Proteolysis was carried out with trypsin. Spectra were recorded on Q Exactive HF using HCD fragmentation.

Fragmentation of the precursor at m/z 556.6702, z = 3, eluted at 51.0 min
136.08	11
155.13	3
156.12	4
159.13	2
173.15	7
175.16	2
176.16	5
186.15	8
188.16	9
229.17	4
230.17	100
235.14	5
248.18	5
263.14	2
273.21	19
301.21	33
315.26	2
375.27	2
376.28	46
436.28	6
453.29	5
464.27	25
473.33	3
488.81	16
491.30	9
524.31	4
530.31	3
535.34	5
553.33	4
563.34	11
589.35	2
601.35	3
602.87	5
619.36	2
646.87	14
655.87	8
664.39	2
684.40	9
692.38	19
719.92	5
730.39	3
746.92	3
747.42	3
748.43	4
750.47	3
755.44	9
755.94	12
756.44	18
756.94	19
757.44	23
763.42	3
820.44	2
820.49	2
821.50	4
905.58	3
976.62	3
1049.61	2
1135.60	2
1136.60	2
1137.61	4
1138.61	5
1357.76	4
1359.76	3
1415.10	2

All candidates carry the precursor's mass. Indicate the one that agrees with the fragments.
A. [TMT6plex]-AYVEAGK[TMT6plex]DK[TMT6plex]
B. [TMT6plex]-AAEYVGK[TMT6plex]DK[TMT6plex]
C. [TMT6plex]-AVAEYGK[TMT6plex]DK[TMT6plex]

A

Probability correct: 99%
Interpreted peaks: {"Imm-Y": 136.08, "tag ion": 230.17, "int(YV-28)": 235.14, "int(YV)": 263.14, "a(1)": 273.21, "b(1)": 301.21, "y(1)": 376.28, "a(2)": 436.28, "y(4)^2+": 453.29, "b(2)": 464.27, "y(5)^2+": 488.81, "y(2)": 491.30, "int(GK[TMT6plex]D)": 530.31, "a(3)": 535.34, "y(6)^2+": 553.33, "b(3)": 563.34, "b(7)^2+": 589.35, "int(AGK[TMT6plex]D)": 601.35, "y(7)^2+": 602.87, "b(8)^2+": 646.87, "a(4)": 664.39, "y(8)^2+": 684.40, "b(4)": 692.38, "b(5)": 763.42, "b(6)": 820.44, "y(4)": 905.58, "y(5)": 976.62}